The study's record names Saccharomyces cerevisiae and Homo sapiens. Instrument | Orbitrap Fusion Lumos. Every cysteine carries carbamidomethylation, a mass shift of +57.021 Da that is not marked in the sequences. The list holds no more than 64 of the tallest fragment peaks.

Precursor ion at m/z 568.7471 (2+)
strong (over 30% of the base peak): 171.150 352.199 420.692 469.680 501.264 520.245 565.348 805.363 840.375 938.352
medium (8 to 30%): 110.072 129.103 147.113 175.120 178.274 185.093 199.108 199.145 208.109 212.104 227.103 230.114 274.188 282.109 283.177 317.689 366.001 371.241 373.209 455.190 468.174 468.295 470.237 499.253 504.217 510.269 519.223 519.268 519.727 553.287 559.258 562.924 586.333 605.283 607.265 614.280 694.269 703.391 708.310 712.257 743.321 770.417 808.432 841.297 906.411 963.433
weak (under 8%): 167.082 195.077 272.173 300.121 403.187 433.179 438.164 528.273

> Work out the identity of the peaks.
147.11 y1 +K | 373.21 y3 +PE | 712.26 y6 +DGS[Phospho] | 841.30 y7 +E | 938.35 y8 +P | 469.68 y8++ | 199.15 b2 +VV | 129.10 y1-H2O | 499.25 y5-H3PO4 | 614.28 y6-H3PO4 | 743.32 y7-H3PO4 | 840.38 y8-H3PO4 | 420.69 y8-H3PO4++ | 171.15 a2

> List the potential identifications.
VVPEDGS[Phospho]PEK
Posterior probability: 0.99
Alternatives: n/a

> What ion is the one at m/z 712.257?
The peak at m/z 712.257 is y6: the last 6 residues (DGSPEK), charge 1+.

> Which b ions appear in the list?
b2.